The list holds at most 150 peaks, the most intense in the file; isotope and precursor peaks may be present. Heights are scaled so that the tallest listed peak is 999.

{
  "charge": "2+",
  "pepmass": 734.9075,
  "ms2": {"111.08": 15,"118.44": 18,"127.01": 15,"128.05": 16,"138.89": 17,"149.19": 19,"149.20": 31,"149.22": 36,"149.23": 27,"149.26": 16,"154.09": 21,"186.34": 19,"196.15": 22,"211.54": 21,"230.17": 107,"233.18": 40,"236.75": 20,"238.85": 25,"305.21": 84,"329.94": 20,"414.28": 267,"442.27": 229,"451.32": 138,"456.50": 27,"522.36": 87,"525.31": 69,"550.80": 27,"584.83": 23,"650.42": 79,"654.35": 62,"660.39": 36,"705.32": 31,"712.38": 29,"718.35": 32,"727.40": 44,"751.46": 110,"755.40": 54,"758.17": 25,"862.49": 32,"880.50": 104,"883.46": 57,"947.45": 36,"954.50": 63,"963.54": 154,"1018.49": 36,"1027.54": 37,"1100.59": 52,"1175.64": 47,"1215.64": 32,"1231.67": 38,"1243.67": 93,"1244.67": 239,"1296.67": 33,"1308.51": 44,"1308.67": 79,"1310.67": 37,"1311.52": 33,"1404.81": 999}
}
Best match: [TMTpro]-HM[Oxidation]ETQAK[TMTpro]
Estimated probability: 99%
Modifications: a TMTpro tag on the N-terminus, oxidation on M2 and a TMTpro tag on K7
Theoretical neutral mass: 1467.8001 Da
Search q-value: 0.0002
Protein: Laminin subunit alpha-3 (Lama3, Q61789)
Residues the ladder does not order: none
Ions assigned:
y1 +K[TMTpro]: 451.32
y2 +A: 522.36
y3 +Q: 650.42
y4 +T: 751.46
y5 +E: 880.50
y6 +M[Oxidation]: 1027.54
b1 +[TMTpro]-H: 442.27
b3 +M[Oxidation]E: 718.35
b5 +TQ: 947.45
b6 +A: 1018.49
y5-H2O: 862.49
y6-CH4SO: 963.54
b2-CH4SO: 525.31
b3-CH4SO: 654.35
b4-CH4SO: 755.40
b5-CH4SO: 883.46
b6-CH4SO: 954.50
a1: 414.28
intact tag: 305.21

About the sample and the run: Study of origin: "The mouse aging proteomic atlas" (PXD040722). The sample material stems from Mus musculus. Experimental condition: strain: C57BL/6J; genotype: wild type; mixed in run: ages 6, 15, 24 and 30 months. Protein digestion was performed with trypsin. What were the spectra measured on? Orbitrap Fusion Lumos.